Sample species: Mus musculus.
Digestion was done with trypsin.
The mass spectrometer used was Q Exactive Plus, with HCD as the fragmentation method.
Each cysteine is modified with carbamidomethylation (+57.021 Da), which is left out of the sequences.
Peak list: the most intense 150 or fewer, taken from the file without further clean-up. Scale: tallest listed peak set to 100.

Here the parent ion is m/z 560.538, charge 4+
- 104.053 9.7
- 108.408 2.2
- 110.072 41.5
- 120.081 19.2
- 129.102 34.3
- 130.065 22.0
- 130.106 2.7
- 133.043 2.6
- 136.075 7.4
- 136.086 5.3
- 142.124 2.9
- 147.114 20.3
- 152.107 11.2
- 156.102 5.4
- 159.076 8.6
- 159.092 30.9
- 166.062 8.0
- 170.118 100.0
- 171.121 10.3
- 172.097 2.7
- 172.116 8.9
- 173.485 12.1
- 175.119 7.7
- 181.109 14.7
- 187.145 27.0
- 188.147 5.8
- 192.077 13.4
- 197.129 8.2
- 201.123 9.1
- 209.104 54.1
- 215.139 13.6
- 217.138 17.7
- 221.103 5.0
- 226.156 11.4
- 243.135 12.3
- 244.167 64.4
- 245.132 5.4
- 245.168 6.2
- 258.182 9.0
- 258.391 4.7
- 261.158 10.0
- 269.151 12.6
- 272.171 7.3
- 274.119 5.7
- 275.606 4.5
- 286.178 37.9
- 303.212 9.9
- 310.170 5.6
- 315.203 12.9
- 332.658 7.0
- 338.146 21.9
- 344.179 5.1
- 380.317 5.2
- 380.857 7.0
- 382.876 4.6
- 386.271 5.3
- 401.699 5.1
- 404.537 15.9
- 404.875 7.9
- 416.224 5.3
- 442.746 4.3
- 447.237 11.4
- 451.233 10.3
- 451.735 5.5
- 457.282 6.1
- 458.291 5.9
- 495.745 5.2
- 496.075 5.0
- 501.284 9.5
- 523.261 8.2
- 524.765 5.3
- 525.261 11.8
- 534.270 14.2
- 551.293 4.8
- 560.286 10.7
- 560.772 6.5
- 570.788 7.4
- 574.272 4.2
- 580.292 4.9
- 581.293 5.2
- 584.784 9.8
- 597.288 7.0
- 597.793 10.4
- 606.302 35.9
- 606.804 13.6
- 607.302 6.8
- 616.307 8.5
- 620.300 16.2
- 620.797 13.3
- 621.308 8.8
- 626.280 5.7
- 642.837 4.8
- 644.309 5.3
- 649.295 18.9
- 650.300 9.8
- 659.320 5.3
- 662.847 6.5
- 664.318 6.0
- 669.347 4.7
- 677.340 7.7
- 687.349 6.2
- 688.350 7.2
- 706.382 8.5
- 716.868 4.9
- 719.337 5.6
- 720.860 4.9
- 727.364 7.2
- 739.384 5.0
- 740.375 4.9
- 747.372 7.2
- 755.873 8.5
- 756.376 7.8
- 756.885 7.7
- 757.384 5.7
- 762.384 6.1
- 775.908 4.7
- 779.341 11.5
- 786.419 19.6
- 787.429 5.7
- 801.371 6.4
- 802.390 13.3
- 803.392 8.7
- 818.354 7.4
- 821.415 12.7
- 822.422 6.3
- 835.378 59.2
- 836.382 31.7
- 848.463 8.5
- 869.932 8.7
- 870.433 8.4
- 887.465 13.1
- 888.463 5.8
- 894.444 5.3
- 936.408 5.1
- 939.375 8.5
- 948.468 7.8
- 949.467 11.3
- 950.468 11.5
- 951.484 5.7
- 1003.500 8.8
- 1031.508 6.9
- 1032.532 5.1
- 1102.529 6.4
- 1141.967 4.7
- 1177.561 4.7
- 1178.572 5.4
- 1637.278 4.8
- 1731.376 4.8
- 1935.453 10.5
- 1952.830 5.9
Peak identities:
147.114	y1+ +K
244.167	y2+ +P
315.203	y3+ +A
501.284	y4+ +W
616.307	y5+ +D
786.419	y7+ +GI
887.465	y8+ +T
209.104	b2+ +AH
338.146	b3+ +E
451.233	b4+ +L
523.261	b8++
1102.529	b9+ +G
620.300	b10++ +H
727.364	b12++ +IT
755.873	b13++ +G
869.932	b15++ +ID
580.292	b15+++
129.102	y1-H2O+
226.156	y2-H2O+
747.372	b13-NH3++
181.109	a2+
110.072	imm(H)
159.092	imm(W)
130.106	y1-H2O+ isotope
245.168	y2+ isotope
620.797	b10++ isotope
756.376	b13++ isotope
787.429	y7+ isotope
870.433	b15++ isotope
888.463	y8+ isotope
Top candidate: AHELK[+86.0368]EHNGHITGIDWAPK (leaning)
Precursor neutral mass: 2238.123 Da